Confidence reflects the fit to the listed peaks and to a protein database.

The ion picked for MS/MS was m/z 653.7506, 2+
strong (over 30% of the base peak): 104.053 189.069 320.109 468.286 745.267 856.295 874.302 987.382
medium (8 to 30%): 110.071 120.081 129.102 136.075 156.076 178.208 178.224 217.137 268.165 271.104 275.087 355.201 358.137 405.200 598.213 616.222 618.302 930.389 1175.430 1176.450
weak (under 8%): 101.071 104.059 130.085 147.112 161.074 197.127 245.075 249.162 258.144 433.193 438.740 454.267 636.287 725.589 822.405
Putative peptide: MGMIEEEESDH
Estimated probability: 99%
Mass error: +1.0 ppm
Intensity explained: 64%
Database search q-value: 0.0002
Observed mass: 1305.487 Da
Termini: one end was not made by the enzyme
Peak identities: {"156.076": "y1", "271.104": "y2", "358.137": "y3", "616.222": "y5", "745.267": "y6", "874.302": "y7", "987.382": "y8", "189.069": "b2", "320.109": "b3", "433.193": "b4", "598.213": "y5-H2O", "856.295": "y7-H2O", "161.074": "a2", "405.200": "a4", "104.053": "immonium M", "110.071": "immonium H"}

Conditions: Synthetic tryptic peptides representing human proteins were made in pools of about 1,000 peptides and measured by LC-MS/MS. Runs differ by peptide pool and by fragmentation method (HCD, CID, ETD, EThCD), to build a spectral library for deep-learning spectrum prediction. Experimental condition: run type: standard; material: synthetic tryptic peptide pool. These are HCD spectra acquired on Orbitrap Fusion ETD. Material: synthetic peptides.